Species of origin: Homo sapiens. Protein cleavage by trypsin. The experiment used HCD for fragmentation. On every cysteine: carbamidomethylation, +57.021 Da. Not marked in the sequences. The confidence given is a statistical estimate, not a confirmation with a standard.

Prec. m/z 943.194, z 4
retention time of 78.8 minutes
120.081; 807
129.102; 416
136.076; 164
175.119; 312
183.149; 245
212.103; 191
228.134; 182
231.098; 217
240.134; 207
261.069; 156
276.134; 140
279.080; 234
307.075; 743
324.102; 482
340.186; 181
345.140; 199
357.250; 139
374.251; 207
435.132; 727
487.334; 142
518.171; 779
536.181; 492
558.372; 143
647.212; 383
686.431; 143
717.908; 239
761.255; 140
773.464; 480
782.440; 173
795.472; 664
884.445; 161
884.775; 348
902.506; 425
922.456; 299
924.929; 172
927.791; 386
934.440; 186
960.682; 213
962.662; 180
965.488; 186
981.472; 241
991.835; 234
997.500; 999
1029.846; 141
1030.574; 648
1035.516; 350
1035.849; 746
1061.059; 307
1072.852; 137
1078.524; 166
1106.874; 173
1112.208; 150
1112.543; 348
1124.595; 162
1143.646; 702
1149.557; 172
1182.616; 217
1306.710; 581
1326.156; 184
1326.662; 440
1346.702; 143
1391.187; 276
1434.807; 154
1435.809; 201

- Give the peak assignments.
  175.119	y1
374.251	y3
487.334	y4
558.372	y5
686.431	y6
773.464	y7
902.506	y8
1143.646	y10
1306.710	y11
1434.807	y12
717.908	y12++
1124.595	y19++
1326.156	y22++
884.445	y22+++
997.500	y25+++
1035.516	y26+++
1078.524	y27+++
1112.208	y28+++
340.186	PLE internal
345.140	TEN internal
120.081	Imm-F
136.076	Imm-Y
884.775	y22+++ isotope
1035.849	y26+++ isotope
1112.543	y28+++ isotope
1326.662	y22++ isotope
1435.809	y12 isotope

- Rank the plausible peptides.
  CFQTENPLECQDKGEEELQKYIQESQALAKR 0.90